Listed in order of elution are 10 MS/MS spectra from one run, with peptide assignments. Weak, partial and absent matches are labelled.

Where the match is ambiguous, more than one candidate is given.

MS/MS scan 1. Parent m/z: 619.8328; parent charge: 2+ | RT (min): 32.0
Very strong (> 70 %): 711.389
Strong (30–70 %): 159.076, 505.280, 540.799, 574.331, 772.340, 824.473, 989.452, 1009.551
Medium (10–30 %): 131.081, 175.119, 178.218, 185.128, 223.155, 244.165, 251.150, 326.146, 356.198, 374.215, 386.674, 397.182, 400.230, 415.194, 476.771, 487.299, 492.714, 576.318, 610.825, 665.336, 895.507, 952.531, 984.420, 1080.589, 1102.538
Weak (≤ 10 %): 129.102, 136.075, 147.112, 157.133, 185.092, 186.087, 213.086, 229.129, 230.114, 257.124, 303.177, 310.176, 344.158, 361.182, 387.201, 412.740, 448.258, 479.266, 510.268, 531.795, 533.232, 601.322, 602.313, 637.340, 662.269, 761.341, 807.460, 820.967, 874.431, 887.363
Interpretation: SAAGGALHSLAGAR (0.99)
From protein: Peroxisome biogenesis factor 10 (PEX10, O60683)
Protein positions: 27-40
Observed mass: 1237.651 Da
Fragment matches: 131.081 is a2; 157.133 is int. AL-CO; 159.076 is b2; 175.119 is y1; 185.128 is int. AL; 186.087 is int. AGG; 223.155 is int. LH-CO; 229.129 is y2-NH3; 230.114 is b3; 251.150 is int. LH; 257.124 is int. AAGG; 303.177 is y3; 326.146 is b5-H2O; 344.158 is b5; 356.198 is y7^2+; 374.215 is y4; 387.201 is a6; 397.182 is b6-H2O; 412.740 is y8^2+; 415.194 is b6; 448.258 is y9^2+; 476.771 is y10^2+; 487.299 is y5; 505.280 is y11^2+; 510.268 is b7-H2O; 531.795 is y12-H2O^2+; 540.799 is y12^2+; 574.331 is y6; 576.318 is y13^2+; 610.825 is precursor-H2O^2+; 637.340 is a8; 665.336 is b8; 711.389 is y7; 824.473 is y8; 895.507 is y9; 952.531 is y10; 1009.551 is y11; 1080.589 is y12

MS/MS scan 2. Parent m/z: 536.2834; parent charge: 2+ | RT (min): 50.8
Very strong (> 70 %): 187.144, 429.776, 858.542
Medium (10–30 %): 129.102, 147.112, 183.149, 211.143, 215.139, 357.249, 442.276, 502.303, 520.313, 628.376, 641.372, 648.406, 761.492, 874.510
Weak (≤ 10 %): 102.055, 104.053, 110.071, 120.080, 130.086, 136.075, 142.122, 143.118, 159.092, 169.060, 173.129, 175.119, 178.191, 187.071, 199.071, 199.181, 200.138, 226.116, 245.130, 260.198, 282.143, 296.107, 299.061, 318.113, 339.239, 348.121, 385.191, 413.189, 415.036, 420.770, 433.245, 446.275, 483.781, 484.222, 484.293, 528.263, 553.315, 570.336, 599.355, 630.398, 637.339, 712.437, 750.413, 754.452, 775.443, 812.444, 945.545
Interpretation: EGMLAQPLGR (0.90)
From protein: L-fucose dehydrogenase (HSD17B14, Q9BPX1)
Protein positions: 208-217
Observed mass: 1070.552 Da
Fragment matches: 102.055 is a1; 104.053 is imm(M); 169.060 is b2-H2O; 175.119 is y1; 187.071 is b2; 318.113 is b3; 413.189 is b4-H2O; 442.276 is y4; 484.222 is b5-H2O; 570.336 is y5; 641.372 is y6; 754.452 is y7
Looks chimeric with: TIPIKYPLK (2+), giving 147.112 is y1; 215.139 is b2; 260.198 is y2; 357.249 is y3; 520.313 is y4; 648.406 is y5; 761.492 is y6; 858.542 is y7

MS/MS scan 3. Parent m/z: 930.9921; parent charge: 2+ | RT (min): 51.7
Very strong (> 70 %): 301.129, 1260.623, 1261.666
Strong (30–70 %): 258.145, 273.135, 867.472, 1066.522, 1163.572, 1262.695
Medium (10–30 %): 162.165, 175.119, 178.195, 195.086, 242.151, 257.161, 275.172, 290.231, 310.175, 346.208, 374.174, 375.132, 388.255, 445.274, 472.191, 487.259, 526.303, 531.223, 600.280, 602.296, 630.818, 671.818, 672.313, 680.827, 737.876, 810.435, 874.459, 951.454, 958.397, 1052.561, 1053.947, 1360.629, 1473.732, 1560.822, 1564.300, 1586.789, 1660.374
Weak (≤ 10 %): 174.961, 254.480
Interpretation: HYGNKPIGMGGTFIIQK (0.90)
From protein: Ester hydrolase C11orf54 (C11orf54, Q9H0W9)
Protein positions: 195-211
Observed mass: 1859.970 Da
Fragment matches: 257.161 is y2-H2O; 258.145 is y2-NH3; 273.135 is a2; 275.172 is y2; 301.129 is b2; 388.255 is y3; 472.191 is b4; 600.280 is b5; 671.818 is b13-H2O^2+; 672.313 is b13-NH3^2+; 680.827 is b13^2+; 810.435 is b7; 1360.629 is b13; 1473.732 is b14; 1586.789 is b15

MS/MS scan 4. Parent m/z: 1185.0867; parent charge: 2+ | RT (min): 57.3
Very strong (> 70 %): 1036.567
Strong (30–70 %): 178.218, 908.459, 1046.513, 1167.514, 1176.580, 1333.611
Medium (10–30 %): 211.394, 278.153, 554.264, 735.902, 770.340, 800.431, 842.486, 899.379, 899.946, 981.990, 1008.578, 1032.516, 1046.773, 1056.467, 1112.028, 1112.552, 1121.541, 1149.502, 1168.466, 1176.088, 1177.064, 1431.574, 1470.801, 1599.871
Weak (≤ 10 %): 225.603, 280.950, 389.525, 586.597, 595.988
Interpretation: RPVGIGVYGHPSHLESEFEMK (0.90)
From protein: UPF0669 protein C6orf120 (C6orf120, Q7Z4R8)
Protein positions: 112-132
Observed mass: 2368.159 Da
Fragment matches: 278.153 is y2; 554.264 is y4; 735.902 is b14^2+; 770.340 is y6; 800.431 is b15^2+; 842.486 is b8; 899.379 is y7; 899.946 is b17-NH3^2+; 908.459 is b17^2+; 981.990 is b18^2+; 1008.578 is a10; 1036.567 is b10; 1046.513 is b19^2+; 1112.028 is b20^2+; 1176.088 is precursor-H2O^2+; 1176.580 is precursor-NH3^2+; 1333.611 is y11; 1470.801 is b14

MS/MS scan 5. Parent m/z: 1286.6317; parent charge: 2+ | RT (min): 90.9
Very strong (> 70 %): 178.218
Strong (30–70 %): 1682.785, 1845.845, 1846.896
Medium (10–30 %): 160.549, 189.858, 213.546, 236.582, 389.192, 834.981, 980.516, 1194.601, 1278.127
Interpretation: VTGPTATVYGC[Carbamidomethyl]GTLVDLC[Carbamidomethyl]QGPHLR (0.60)
Observed mass: 2571.249 Da
Fragment matches: 980.516 is y8; 1194.601 is y10; 1278.127 is precursor-NH3^2+; 1682.785 is y15; 1845.845 is y16

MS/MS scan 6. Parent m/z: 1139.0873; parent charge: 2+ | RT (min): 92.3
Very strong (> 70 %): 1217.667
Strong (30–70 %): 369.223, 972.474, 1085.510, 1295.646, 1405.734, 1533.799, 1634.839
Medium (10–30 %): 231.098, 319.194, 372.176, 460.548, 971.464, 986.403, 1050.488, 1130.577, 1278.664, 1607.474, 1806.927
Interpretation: EIEVTATQSTPSFLFEKPPR (0.90)
From protein: Isoform 3 of Microtubule-associated protein 4 (MAP4, P27816-3)
Protein positions: 469-488
Observed mass: 2276.160 Da
Fragment matches: 369.223 is y3; 372.176 is b3; 1130.577 is precursor-NH3^2+; 1217.667 is y10; 1405.734 is y12; 1533.799 is y13; 1634.839 is y14; 1806.927 is y16

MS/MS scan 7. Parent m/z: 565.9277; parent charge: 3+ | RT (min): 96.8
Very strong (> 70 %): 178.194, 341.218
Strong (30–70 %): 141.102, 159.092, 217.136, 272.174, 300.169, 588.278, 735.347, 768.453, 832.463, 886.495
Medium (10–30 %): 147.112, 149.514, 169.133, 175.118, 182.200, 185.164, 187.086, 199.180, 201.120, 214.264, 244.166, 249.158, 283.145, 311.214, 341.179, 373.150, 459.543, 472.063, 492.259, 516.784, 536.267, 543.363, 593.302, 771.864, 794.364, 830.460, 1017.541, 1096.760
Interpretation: IYSTAFDYFSC[Carbamidomethyl]PPK (0.90)
Observed mass: 1694.761 Da
Fragment matches: 147.112 is y1; 244.166 is y2; 249.158 is a2; 341.218 is y3; 536.267 is b5; 588.278 is y5; 735.347 is y6

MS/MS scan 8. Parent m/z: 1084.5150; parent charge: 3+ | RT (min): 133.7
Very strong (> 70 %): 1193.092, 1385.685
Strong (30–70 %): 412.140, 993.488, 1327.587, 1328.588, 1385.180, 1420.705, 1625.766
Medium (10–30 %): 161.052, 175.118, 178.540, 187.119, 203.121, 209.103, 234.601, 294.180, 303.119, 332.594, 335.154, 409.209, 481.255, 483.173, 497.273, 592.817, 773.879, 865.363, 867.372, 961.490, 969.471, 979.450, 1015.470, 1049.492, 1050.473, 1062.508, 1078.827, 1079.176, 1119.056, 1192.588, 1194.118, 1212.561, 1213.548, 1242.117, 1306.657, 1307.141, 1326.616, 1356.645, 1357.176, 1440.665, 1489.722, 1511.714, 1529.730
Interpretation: NC[Carbamidomethyl]HAGTQVFLC[Carbamidomethyl]SLFAPVC[Carbamidomethyl]LDRPIYPC[Carbamidomethyl]R (0.90)
From protein: Secreted frizzled-related protein 1 (SFRP1, Q8N474)
Protein positions: 104-130
Observed mass: 3250.523 Da
Fragment matches: 175.118 is y1; 335.154 is y2; 412.140 is b3; 481.255 is y7^2+; 483.173 is b4; 961.490 is y7; 1062.508 is y17^2+; 1078.827 is precursor-NH3^3+; 1119.056 is y18^2+; 1192.588 is y19^2+; 1193.092 is y19^2+ isotope; 1242.117 is y20^2+; 1385.180 is y23^2+; 1385.685 is y23^2+ isotope; 1420.705 is y24^2+

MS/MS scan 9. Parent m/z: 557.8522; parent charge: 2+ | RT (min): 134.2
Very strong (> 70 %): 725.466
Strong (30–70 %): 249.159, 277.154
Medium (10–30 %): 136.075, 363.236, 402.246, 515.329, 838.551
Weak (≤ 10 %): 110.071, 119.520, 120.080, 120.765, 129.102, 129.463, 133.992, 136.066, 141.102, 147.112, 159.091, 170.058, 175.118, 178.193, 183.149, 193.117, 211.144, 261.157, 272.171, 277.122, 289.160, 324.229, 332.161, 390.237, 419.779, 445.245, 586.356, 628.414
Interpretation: YLLPLILGGR (0.99)
From protein: Peroxisomal membrane protein PEX14 (PEX14, O75381)
Protein positions: 130-139
Observed mass: 1113.690 Da
Fragment matches: 136.075 is imm(Y); 175.118 is y1; 183.149 is int. LP-CO; 211.144 is int. LP; 249.159 is a2; 277.154 is b2; 289.160 is y3; 324.229 is int. LLP; 363.236 is y7^2+; 390.237 is b3; 402.246 is y4; 419.779 is y8^2+; 515.329 is y5; 628.414 is y6; 725.466 is y7; 838.551 is y8

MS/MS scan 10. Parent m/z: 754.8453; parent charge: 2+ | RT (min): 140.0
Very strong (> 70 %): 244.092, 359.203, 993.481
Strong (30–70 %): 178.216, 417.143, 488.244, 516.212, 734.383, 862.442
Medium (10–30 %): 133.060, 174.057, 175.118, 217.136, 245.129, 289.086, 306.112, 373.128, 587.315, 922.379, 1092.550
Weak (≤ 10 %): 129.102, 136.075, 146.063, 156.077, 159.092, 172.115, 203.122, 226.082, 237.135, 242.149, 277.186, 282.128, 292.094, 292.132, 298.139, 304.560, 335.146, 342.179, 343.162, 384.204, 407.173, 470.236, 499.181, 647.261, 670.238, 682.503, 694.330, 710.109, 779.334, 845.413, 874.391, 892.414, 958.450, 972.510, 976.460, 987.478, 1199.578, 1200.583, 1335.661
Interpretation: [Acetyl]-MDQVMQFVEPSR (0.99)
From protein: Protein transport protein Sec61 subunit gamma (SEC61G, P60059)
Protein positions: 1-12
Observed mass: 1507.676 Da
Fragment matches: 146.063 is a1; 174.057 is b1; 175.118 is y1; 244.092 is int. DQ; 289.086 is b2; 342.179 is y3-NH3; 343.162 is int. DQV; 359.203 is y3; 407.173 is int. MQF; 417.143 is b3; 470.236 is y4-H2O; 488.244 is y4; 499.181 is b4-NH3; 516.212 is b4; 587.315 is y5; 734.383 is y6; 845.413 is y7-NH3; 862.442 is y7; 922.379 is b7; 976.460 is y8-NH3; 993.481 is y8; 1092.550 is y9

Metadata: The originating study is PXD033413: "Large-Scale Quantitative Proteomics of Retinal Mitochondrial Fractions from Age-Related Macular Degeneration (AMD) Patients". The biological material was derived from Homo sapiens. Conditions of this sample: material: retinal pigment epithelium, organelle-enriched fraction; clinical group: early AMD (Minnesota Grading System stage 2). The proteins were cleaved with trypsin. Instrument for these spectra: Orbitrap Fusion Lumos.